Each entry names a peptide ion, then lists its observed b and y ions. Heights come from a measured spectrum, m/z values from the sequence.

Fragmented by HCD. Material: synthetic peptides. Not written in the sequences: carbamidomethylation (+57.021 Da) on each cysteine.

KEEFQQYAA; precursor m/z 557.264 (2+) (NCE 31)
161.09: 38.7 y2
258.14: 4.2 b2
324.16: 5.1 y3
331.66: 27.9 b5++
387.19: 17.7 b3
395.69: 16.2 b6++
477.22: 6.4 b7++
534.26: 22.1 b4
662.31: 44.0 b5
790.37: 100.0 b6
953.44: 40.7 b7
1024.47: 3.9 b8

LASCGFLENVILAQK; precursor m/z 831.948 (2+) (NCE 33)
147.11: 21.9 y1
185.13: 60.2 b2
272.16: 18.8 b3
275.17: 31.9 y2
346.21: 88.9 y3
432.19: 3.5 b4
459.29: 100.0 y4
489.21: 3.5 b5
572.38: 57.0 y5
636.28: 11.4 b6
671.45: 17.5 y6
696.37: 4.4 y12++
739.89: 2.0 y13++
749.37: 3.3 b7
785.49: 48.5 y7
878.41: 2.6 b8
914.53: 78.7 y8
992.45: 5.7 b9
1027.61: 81.2 y9
1091.52: 11.7 b10
1174.68: 29.3 y10
1204.60: 3.4 b11
1231.70: 63.7 y11
1391.74: 10.7 y12
1478.77: 9.8 y13
1549.80: 2.4 y14

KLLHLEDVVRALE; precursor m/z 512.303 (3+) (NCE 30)
148.06: 72.0 y1
242.19: 5.1 b2
246.67: 20.2 b4++
261.14: 11.5 y2
294.18: 3.3 y5++
303.21: 24.0 b5++
332.18: 2.9 y3
343.71: 6.8 y6++
355.27: 6.5 b3
367.73: 77.0 b6++
401.23: 1.3 y7++
425.25: 68.6 b7++
465.75: 3.7 y8++
474.78: 31.4 b8++
488.28: 41.8 y4
492.33: 96.5 b4
522.29: 10.9 y9++
524.31: 3.8 b9++
587.35: 100.0 y5
590.82: 56.1 y10++
602.36: 8.3 b10++
605.41: 12.1 b5
637.88: 19.3 b11++
647.36: 41.5 y11++
686.42: 47.6 y6
694.42: 34.7 b12++
703.90: 74.3 y12++
734.46: 3.3 b6
801.45: 91.0 y7
849.48: 10.4 b7
930.49: 51.8 y8
948.55: 3.7 b8
1043.57: 16.7 y9
1180.63: 1.3 y10

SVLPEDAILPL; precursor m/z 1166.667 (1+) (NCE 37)
187.11: 65.3 b2
229.15: 100.0 y2
300.19: 29.0 b3
641.31: 8.6 b6
712.35: 49.6 b7
825.44: 9.1 b8

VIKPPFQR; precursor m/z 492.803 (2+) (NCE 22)
175.12: 1.0 y1
213.16: 10.5 b2
322.68: 8.5 y5++
341.25: 4.5 b3
386.73: 49.7 y6++
438.31: 0.8 b4
443.27: 4.8 y7++
547.30: 4.3 y4
644.35: 100.0 y5
772.45: 18.4 y6

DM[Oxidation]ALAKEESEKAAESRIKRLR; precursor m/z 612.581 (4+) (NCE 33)
175.12: 46.4 y1
263.07: 53.1 b2
334.11: 43.1 b3
443.28: 17.7 y11+++
464.81: 38.8 y7++
486.30: 10.2 y12+++
515.31: 16.1 y13+++
558.32: 10.6 y14+++
564.85: 9.2 y9++
600.37: 56.1 y10++
644.03: 55.1 y16+++
664.42: 22.7 y11++
667.71: 88.5 y17+++
695.83: 12.0 b13++
705.41: 59.1 y18+++
728.94: 7.8 y12++
729.09: 100.0 y19+++
836.98: 16.3 y14++
901.50: 33.2 y15++

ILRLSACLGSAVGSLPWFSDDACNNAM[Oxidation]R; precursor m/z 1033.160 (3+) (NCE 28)
175.12: 26.4 y1
227.18: 5.0 b2
322.15: 7.1 y2
383.28: 8.9 b3
393.19: 7.8 y3
407.73: 8.0 b7++
464.28: 9.9 b8++
492.79: 13.4 b9++
507.23: 7.1 y4
536.30: 26.6 b10++
571.82: 22.1 b11++
583.39: 5.5 b5
621.28: 13.1 y5
649.87: 11.9 b13++
654.43: 10.8 b6
693.38: 7.4 b14++
751.79: 9.2 y12++
781.31: 25.0 y6
800.32: 82.3 y13++
814.46: 23.6 b7
852.35: 28.7 y7
856.86: 6.9 y14++
927.54: 22.6 b8
967.37: 27.5 y8
984.57: 20.6 b9
1071.60: 19.9 b10
1082.40: 15.6 y9
1142.64: 67.6 b11
1169.43: 60.1 y10
1241.70: 22.5 b12
1298.72: 8.9 b13
1316.50: 49.1 y11
1385.76: 25.6 b14
1498.84: 87.6 b15
1502.58: 11.6 y12
1599.63: 100.0 y13

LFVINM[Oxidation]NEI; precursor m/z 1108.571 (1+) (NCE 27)
261.16: 54.6 b2
360.23: 100.0 b3
473.31: 11.3 b4
522.22: 32.5 y4
587.36: 21.6 b5
636.27: 67.3 y5
734.39: 25.5 b6
749.35: 20.8 y6
848.42: 20.2 y7
848.43: 20.2 b7
977.48: 40.7 b8

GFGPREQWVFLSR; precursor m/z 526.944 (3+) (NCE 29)
175.12: 8.3 y1
205.10: 10.9 b2
261.66: 5.7 y4++
262.12: 2.5 b3
262.15: 9.0 y2
311.19: 3.6 y5++
375.24: 20.3 y3
479.73: 12.3 b8++
515.27: 11.3 b5
522.30: 100.0 y4
529.26: 6.0 b9++
610.83: 1.7 y9++
621.37: 27.9 y5
659.36: 16.3 y10++
687.87: 87.9 y11++
772.37: 16.9 b7
807.45: 5.9 y6
958.45: 16.3 b8
1057.52: 4.1 b9

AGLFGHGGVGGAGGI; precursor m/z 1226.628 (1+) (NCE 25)
431.22: 2.7 y6
583.30: 66.0 b6
587.31: 3.2 y8
640.32: 42.1 b7
644.34: 29.8 y9
697.34: 27.9 b8
781.40: 37.7 y10
796.41: 100.0 b9
838.42: 40.7 y11
853.43: 33.9 b10
910.45: 23.4 b11
981.49: 68.7 b12
985.48: 22.0 y12
1038.51: 28.6 b13
1095.53: 26.9 b14
1098.57: 12.8 y13
1155.59: 5.2 y14

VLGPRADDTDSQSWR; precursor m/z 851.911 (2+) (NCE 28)
175.12: 16.2 y1
361.20: 3.5 y2
448.23: 2.5 y3
523.34: 3.1 b5
663.32: 100.0 y5
709.40: 27.3 b7
717.32: 3.6 y12++
745.83: 3.6 y13++
824.43: 63.2 b8
879.40: 58.4 y7
994.42: 23.6 y8
1040.50: 88.8 b10
1109.45: 4.5 y9
1180.49: 8.0 y10
1255.59: 3.2 b12
1342.62: 3.7 b13
1528.70: 2.8 b14

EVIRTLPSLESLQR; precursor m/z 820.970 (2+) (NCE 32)
175.12: 49.8 y1
229.12: 15.6 b2
303.18: 5.5 y2
465.26: 4.3 y8++
498.30: 15.3 b4
503.29: 42.9 y4
569.83: 4.1 b10++
599.35: 6.3 b5
706.91: 4.7 y12++
712.44: 23.6 b6
756.45: 63.5 y13++
896.52: 6.9 b8
929.51: 100.0 y8
1009.60: 15.5 b9
1042.59: 24.2 y9
1138.65: 46.8 b10
1143.64: 43.0 y10
1225.68: 14.8 b11
1338.76: 16.8 b12
1466.82: 18.8 b13